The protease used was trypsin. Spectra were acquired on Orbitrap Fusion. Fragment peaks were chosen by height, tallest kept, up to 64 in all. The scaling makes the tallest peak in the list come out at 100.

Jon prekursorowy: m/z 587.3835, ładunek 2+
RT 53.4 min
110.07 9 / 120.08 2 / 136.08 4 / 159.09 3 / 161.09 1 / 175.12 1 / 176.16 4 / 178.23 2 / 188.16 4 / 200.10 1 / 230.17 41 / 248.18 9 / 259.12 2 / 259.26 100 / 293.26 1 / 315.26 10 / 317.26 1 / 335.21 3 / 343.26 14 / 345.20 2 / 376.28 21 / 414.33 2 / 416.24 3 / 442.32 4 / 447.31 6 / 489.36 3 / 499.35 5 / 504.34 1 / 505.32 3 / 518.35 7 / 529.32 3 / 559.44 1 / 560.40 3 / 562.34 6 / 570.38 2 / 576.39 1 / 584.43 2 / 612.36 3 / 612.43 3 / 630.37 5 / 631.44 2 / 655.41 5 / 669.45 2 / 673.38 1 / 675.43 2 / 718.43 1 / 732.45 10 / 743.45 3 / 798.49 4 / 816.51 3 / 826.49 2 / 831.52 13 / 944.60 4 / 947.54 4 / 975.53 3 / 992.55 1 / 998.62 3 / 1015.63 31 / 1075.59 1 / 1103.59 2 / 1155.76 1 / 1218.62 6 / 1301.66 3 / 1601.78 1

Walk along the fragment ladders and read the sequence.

With m/z 587.3835 and charge 2+, the precursor has a neutral mass of 1172.752 Da.

Start at 19.018 (water plus a proton) and follow the y series from the C-terminus:
y1 376.28: +357.26 = K(+229.16)
y2 505.32: +129.04 = E
y3 562.34: +57.02 = G
y4 675.43: +113.09 = L/I
y5 732.45: +57.02 = G
y6 831.52: +99.07 = V
Subtracting the last y ion from MH+: 342.24 = L/I with the terminal +229.16

b series, N-terminal end first, starting from the mass of a proton (1.007):
b1 343.26: +342.25 = L/I with the terminal +229.16
b2 442.32: +99.06 = V
b3 499.35: +57.03 = G
b4 612.43: +113.08 = L/I
b5 669.45: +57.02 = G
b6 798.49: +129.04 = E
Taking water and the last b ion from MH+ leaves 357.26 = K(+229.16)

The peptide comes out as (+229.16)-LVGLGEK(+229.16), calculated mass 1172.753 Da. The ladders do not distinguish L from I.

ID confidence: 99%
What each peak is: 376.28 = y1, 505.32 = y2, 562.34 = y3, 675.43 = y4, 732.45 = y5, 831.52 = y6, 343.26 = b1, 442.32 = b2, 499.35 = b3, 612.43 = b4, 669.45 = b5, 798.49 = b6, 315.26 = a1, 414.33 = a2, 584.43 = a4, 230.17 = intact tag
Likely interfering peptide: (+229.16)-DAITLM(+15.99)TLHAAK(+229.16)/3 at m/z 587.01, with 416.24 = b2, 447.31 = y2, 518.35 = y3, 529.32 = b3, 630.37 = b4, 655.41 = y4, 743.45 = b5